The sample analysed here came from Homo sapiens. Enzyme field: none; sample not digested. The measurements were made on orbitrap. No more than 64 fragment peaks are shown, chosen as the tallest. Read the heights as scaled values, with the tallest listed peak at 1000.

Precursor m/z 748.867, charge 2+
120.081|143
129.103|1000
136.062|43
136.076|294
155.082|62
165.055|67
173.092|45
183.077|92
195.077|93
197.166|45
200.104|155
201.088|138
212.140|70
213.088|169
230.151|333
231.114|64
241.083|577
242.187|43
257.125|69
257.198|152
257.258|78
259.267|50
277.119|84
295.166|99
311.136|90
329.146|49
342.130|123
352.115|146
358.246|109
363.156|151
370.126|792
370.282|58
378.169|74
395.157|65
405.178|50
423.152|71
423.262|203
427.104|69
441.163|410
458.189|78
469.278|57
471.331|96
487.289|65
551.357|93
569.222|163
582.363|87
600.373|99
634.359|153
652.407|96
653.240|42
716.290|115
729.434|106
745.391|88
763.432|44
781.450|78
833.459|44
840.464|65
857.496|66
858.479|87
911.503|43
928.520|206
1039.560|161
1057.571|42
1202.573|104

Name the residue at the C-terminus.
Y (tyrosine).

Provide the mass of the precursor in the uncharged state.
Taking the proton mass 1.00728 off the m/z and then multiplying by 2 gives 1495.719 Da.

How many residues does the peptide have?
Peptide length = 12 residues.

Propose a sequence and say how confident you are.
(-17.03)-QEEAQFETKKLY
Certainty: 99%

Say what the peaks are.
F immonium: 120.081
Y immonium: 136.076
EA-CO internal: 173.092
EA-H2O internal: 183.077
AQ internal: 200.104
EA internal: 201.088
TK-H2O internal: 212.140
a2: 213.088
TK internal: 230.151
b2: 241.083
KL internal: 242.187
KK internal: 257.198
FE internal: 277.119
y2: 295.166
EAQ-H2O internal: 311.136
EAQ internal: 329.146
a3: 342.130
b3-H2O: 352.115
TKK internal: 358.246
b3: 370.126
KKL internal: 370.282
FET internal: 378.169
QFE internal: 405.178
b4-H2O: 423.152
y3: 423.262
b4: 441.163
EEAQ internal: 458.189
TKKL internal: 471.331
ETKK internal: 487.289
y4: 551.357
b5: 569.222
y5: 652.407
b6: 716.290
y6-H2O: 763.432
y6: 781.450
y7: 928.520
b10: 1202.573

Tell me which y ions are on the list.
y2, y3, y4, y5, y6 and y7.

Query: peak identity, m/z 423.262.
m/z 423.262, ion y3, the last 3 residues (KLY), charge 1+.